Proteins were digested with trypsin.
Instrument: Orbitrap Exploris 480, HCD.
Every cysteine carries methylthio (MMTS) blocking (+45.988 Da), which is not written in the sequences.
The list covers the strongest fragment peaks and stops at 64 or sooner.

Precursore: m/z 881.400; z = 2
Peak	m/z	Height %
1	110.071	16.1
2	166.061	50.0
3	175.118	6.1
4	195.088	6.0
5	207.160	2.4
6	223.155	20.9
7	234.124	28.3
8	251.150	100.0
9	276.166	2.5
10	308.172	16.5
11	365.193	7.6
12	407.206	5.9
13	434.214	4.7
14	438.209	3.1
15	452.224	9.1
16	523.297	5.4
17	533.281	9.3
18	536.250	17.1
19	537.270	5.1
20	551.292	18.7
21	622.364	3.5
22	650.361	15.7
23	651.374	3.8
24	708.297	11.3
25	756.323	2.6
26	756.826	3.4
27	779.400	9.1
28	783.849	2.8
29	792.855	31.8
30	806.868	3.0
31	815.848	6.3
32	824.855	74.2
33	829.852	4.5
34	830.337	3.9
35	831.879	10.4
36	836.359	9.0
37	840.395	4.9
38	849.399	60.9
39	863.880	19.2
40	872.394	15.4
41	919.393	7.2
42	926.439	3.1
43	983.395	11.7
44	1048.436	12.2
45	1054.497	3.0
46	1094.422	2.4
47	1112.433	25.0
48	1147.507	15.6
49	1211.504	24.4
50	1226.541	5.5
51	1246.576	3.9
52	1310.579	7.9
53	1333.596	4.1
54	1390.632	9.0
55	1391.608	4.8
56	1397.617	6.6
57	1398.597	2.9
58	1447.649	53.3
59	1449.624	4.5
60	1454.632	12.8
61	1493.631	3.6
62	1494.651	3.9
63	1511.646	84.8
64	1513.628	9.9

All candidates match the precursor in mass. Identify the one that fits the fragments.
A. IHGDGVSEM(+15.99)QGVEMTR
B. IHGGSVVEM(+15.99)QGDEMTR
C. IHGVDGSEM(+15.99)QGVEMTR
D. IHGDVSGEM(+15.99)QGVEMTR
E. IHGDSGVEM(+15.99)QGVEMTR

Option: B; peptide: IHGGSVVEM(+15.99)QGDEMTR. Totals of matched b and y ions: 11 for A, 24 for B, 11 for C, 11 for D and 11 for E.

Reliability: 99%
Fragment annotation:
175.118,y_1 +R
276.166,y_2 +T
407.206,y_3 +M
536.250,y_4 +E
708.297,y_6 +GD
836.359,y_7 +Q
983.395,y_8 +M(+15.99)
1112.433,y_9 +E
1211.504,y_10 +V
1310.579,y_11 +V
1454.632,y_13 +GS
1511.646,y_14 +G
756.323,y_14^2
824.855,y_15^2 +H
251.150,b_2 +IH
308.172,b_3 +G
365.193,b_4 +G
452.224,b_5 +S
551.292,b_6 +V
650.361,b_7 +V
779.400,b_8 +E
926.439,b_9 +M(+15.99)
1054.497,b_10 +Q
1226.541,b_12 +GD
919.393,y_8-CH4SO
1048.436,y_9-CH4SO
1094.422,y_9-H2O
1147.507,y_10-CH4SO
1246.576,y_11-CH4SO
1333.596,y_12-CH4SO
1390.632,y_13-CH4SO
1447.649,y_14-CH4SO
1493.631,y_14-H2O
792.855,y_15-CH4SO^2
815.848,y_15-H2O^2
434.214,b_5-H2O
533.281,b_6-H2O
223.155,a_2
523.297,a_6
622.364,a_7
849.399,precursor-CH4SO^2
872.394,precursor-H2O^2
195.088,internal HG
110.071,H immonium
756.826,y_14^2+i